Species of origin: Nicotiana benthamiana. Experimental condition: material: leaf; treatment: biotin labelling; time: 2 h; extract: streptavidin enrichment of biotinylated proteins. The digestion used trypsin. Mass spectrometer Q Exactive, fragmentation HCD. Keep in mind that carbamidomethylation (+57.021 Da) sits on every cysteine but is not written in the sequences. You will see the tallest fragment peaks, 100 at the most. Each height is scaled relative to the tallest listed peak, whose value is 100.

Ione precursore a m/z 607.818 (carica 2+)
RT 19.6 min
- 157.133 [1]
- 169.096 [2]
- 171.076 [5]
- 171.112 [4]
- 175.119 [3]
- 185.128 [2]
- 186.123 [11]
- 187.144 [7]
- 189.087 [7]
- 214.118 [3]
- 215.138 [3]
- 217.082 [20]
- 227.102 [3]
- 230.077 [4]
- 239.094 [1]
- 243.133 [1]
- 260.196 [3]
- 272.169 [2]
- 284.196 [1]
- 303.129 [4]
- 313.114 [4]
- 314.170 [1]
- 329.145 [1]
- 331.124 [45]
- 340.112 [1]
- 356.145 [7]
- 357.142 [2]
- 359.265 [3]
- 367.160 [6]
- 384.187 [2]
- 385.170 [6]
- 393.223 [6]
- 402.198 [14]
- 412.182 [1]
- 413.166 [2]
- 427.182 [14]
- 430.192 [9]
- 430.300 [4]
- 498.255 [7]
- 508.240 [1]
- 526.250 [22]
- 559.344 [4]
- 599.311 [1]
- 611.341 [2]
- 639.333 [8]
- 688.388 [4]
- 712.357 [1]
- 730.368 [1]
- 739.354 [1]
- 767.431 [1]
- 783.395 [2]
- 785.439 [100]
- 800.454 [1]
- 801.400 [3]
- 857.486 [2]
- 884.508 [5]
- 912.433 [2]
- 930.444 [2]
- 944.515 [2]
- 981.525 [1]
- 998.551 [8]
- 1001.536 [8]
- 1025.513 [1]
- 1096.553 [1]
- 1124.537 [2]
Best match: TDNVPEEAVIK
Match confidence: very strong, 99%
Other contenders: -
Calculated monoisotopic mass: 1213.6190 Da
Stretches of unproven order: T1-D2, I10-K11
Peak labels:
- 171.112: int(AV)
- 186.123: int(NV-CO)
- 189.087: a2
- 214.118: int(NV)
- 217.082: b2
- 227.102: int(PE)
- 230.077: int(DN)
- 260.196: y2
- 284.196: int(AVI)
- 303.129: a3
- 313.114: b3-H2O
- 329.145: int(DNV)
- 331.124: b3
- 356.145: int(PEE)
- 359.265: y3
- 393.223: y7^2
- 402.198: a4
- 412.182: b4-H2O
- 413.166: b4-NH3
- 427.182: int(PEEA)
- 430.192: b4
- 430.300: y4
- 526.250: int(PEEAV)
- 559.344: y5
- 639.333: int(PEEAVI)
- 688.388: y6
- 767.431: y7-H2O
- 785.439: y7
- 884.508: y8
- 981.525: y9-NH3
- 998.551: y9
- 1096.553: y10-NH3